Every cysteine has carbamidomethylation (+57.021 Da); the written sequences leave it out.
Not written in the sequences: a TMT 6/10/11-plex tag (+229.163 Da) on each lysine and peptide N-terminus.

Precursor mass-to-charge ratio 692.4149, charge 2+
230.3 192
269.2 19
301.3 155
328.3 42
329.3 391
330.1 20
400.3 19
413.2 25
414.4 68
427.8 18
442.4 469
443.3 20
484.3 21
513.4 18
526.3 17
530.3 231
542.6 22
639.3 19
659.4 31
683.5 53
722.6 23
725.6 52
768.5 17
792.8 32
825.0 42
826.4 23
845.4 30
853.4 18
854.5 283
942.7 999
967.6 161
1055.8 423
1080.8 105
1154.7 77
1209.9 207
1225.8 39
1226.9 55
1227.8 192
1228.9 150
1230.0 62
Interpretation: VIPWELIER
Est. probability: 99%
Also possible: none found
Modifications: only the fixed ones; Monoisotopic mass: 1382.8125 Da; Precursor mass error: +2.0 ppm; Bond coverage: 8 of 8; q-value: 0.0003; From protein: Oligoendopeptidase f (PAPYR_5209, A0ABQ8UMJ6); Protein positions: 488-496; Residues whose order the peaks leave open: none
Identified fragments: 301.3 a1+, 329.3 b1+, 414.4 a2+, 442.4 b2+, 443.3 b2+ isotope, 530.3 y4+, 659.4 y5+, 683.5 parent-H2O++, 725.6 b4+, 826.4 a5+, 845.4 y6+, 854.5 b5+, 942.7 y7+, 967.6 b6+, 1055.8 y8+, 1080.8 b7+, 1209.9 b8+

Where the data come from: Species: Paratrimastix pyriformis. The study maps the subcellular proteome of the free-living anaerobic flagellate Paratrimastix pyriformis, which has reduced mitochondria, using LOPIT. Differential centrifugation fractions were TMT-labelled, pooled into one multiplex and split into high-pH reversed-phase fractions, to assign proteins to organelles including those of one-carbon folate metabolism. Sample details: material: cells; tmt channels: differential centrifugation subcellular fractions (LOPIT). The digestion used trypsin. The fragmentation method was CID, and the measurements were made on Orbitrap Fusion. MS2 resolution: low (0.5 m/z tolerance).